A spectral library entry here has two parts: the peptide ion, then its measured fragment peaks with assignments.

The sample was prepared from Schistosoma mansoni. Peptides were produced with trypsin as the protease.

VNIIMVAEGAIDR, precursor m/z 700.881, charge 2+
101.071 <0.06>
102.055 <0.08> (immonium E)
110.071 <0.14>
120.081 <0.32>
129.102 <0.12>
136.076 <0.23>
147.113 <0.06>
157.133 <0.07>
169.133 <0.06>
173.128 <0.30>
175.119 <0.51> (y1)
186.123 <0.06> (a2)
197.092 <0.10> (b2-NH3)
199.180 <0.08> (internal-II-CO)
201.123 <0.17>
214.118 <1.00> (b2)
227.175 <0.08> (internal-II)
228.134 <0.07> (internal-NI)
233.164 <0.06>
245.131 <0.07> (internal-IM)
282.180 <0.07>
315.176 <0.06>
317.176 <0.06>
327.203 <0.32> (b3)
341.218 <0.07> (internal-NII)
369.248 <0.10>
399.271 <0.09>
460.267 <0.11>
484.252 <0.08>
531.288 <0.29> (y5)
633.318 <0.08>
660.331 <0.12> (y6)
731.367 <0.38> (y7)
761.372 <0.12>
830.435 <0.35> (y8)
860.441 <0.18>
961.474 <0.67> (y9)
1074.558 <0.45> (y10)
1187.641 <0.11> (y11)
1202.593 <0.11>
Reliability: 0.99

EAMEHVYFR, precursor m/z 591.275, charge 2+
84.045 <0.16> (immonium E-H2O)
84.081 <0.25>
86.097 <0.61>
87.056 <0.38>
89.071 <0.10>
101.071 <0.30>
102.055 <0.15> (a1)
104.053 <0.16> (immonium M)
110.071 <0.41> (immonium H)
120.081 <0.42> (immonium F)
129.066 <0.17>
129.102 <0.26>
130.086 <0.10>
136.076 <0.26> (immonium Y)
147.113 <0.14>
149.023 <0.25>
152.071 <0.08>
155.081 <0.09>
158.092 <0.13> (y1-NH3)
173.092 <0.17> (a2)
175.119 <0.52> (y1)
183.149 <0.12>
187.107 <0.10>
193.097 <0.09>
201.087 <0.16> (b2)
201.123 <0.18>
215.139 <0.10>
235.071 <0.10>
322.187 <0.32> (y2)
451.230 <0.21>
485.249 <0.23> (y3)
564.314 <0.17>
577.295 <0.10>
584.319 <0.27> (y4)
661.363 <1.00>
678.340 <0.09>
721.376 <0.40> (y5)
741.356 <0.27>
850.420 <0.15> (y6)
948.479 <0.09>
Reliability: 0.99